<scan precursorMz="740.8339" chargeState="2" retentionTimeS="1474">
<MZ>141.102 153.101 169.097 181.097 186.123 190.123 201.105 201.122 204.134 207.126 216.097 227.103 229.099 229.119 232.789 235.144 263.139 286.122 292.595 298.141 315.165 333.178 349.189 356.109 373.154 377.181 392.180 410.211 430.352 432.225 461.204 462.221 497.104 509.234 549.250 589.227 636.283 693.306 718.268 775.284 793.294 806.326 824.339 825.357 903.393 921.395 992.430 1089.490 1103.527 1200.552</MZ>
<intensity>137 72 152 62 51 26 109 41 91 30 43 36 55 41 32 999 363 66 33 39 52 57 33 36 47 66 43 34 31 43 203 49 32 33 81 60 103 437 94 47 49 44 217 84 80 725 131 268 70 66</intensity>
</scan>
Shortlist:
1) YVEPAPMGSSEEGK (99%)
Molecular formula: C63H97N15O24S
Error: -1.3 ppm
Backbone bonds with an ion: 11 of 13
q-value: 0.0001
Neutral mass: 1479.653 Da
Ions assigned:
y2 204.13
y3 333.18
y4 462.22
y5 549.25
y6 636.28
y7 693.31
y8 824.34
y9 921.40
y9++ 461.20
y10 992.43
y11 1089.49
b2 263.14
b3 392.18
y2-H2O 186.12
y3-H2O 315.17
y8-H2O 806.33
y9-H2O 903.39
a2 235.14
internal PA-CO 141.10
internal PA 169.10
internal PM-CO 201.11
internal VE-CO 201.12
internal EP 227.10
internal PM 229.10
internal VE 229.12
internal PMG 286.12
internal EPA 298.14
internal PMGS 373.15
internal PMGSSE 589.23

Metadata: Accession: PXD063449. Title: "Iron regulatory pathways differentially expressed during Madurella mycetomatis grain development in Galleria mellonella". Sample: Madurella mycetomatis. The proteins were cleaved with trypsin. Acquisition details: instrument Q Exactive, fragmentation HCD.